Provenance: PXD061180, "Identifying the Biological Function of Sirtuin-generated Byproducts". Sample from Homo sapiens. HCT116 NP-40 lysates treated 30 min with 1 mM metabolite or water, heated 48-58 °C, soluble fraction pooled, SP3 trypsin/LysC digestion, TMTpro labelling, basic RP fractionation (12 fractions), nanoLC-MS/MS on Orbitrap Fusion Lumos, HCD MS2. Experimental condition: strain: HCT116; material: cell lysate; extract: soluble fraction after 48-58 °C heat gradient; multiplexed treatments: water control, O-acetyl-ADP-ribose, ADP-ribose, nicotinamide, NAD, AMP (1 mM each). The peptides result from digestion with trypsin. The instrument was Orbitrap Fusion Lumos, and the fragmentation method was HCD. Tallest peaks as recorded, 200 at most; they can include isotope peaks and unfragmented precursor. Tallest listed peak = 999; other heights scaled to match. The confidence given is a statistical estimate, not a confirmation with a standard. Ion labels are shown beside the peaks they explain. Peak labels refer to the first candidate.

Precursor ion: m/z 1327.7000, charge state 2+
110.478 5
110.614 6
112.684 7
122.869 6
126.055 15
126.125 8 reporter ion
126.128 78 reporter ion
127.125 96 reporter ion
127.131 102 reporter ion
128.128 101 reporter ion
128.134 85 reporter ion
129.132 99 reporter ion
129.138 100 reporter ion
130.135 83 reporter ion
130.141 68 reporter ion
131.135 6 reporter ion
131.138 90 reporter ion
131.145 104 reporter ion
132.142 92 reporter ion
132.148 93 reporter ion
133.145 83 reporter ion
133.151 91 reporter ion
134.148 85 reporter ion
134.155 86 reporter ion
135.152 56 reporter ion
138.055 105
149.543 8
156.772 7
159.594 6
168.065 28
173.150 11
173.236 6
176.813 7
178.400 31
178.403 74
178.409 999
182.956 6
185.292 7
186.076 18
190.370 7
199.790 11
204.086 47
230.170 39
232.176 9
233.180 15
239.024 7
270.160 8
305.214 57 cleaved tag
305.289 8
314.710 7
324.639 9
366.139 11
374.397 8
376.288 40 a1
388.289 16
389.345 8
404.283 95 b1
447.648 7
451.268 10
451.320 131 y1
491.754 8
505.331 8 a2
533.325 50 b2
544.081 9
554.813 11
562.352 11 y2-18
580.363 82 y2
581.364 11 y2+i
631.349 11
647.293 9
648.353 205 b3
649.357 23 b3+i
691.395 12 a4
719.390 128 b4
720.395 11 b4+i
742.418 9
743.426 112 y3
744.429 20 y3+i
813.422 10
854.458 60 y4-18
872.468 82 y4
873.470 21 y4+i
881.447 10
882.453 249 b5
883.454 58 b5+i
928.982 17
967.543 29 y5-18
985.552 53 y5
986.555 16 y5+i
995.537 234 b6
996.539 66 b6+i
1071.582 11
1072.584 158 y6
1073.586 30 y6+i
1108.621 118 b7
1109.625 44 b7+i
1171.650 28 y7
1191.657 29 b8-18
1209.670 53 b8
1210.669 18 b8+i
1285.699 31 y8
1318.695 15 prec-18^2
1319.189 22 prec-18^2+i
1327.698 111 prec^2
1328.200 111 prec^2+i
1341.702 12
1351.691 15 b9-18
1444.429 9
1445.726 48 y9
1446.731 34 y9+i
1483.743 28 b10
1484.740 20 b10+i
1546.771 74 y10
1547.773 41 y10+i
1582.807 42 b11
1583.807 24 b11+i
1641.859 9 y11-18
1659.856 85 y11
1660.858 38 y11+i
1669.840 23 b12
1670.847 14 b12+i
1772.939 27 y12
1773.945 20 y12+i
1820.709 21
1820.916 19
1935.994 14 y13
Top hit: (tmtpro)-VEDAYILTC(cam)NVSLEYEK(tmtpro) (almost certain)
Mods: a TMTpro tag on the N-terminus, carbamidomethylation on C9 and a TMTpro tag on K17 | Elemental formula: C106[13C]14H190N22[15N]4O38S | Calculated mass: 2653.3806 Da | Precursor mass error: +1.8 ppm | Explained intensity: 73% | Bonds covered: 16 of 16 | Source protein: T-complex protein 1 subunit zeta (CCT6A, P40227) | Neutral mass: 2653.385 Da | Order taken from the database: none